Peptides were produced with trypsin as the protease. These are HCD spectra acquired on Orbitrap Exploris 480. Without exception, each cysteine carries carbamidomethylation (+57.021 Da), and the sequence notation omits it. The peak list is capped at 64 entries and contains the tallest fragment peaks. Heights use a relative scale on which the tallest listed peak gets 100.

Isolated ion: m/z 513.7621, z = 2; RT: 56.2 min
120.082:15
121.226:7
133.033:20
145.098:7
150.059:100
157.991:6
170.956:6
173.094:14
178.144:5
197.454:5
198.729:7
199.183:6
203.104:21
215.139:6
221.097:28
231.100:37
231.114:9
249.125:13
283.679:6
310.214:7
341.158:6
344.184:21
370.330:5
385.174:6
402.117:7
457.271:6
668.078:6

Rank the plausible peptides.
1) TEIITFTAM | 99%

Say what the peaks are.
120.082 -> immonium F, 145.098 -> int. TA-CO, 150.059 -> y1, 173.094 -> int. TA, 203.104 -> a2, 215.139 -> int. IT, 221.097 -> y2, 231.100 -> b2, 231.114 -> int. TF-H2O, 249.125 -> int. TF, 344.184 -> b3, 457.271 -> b4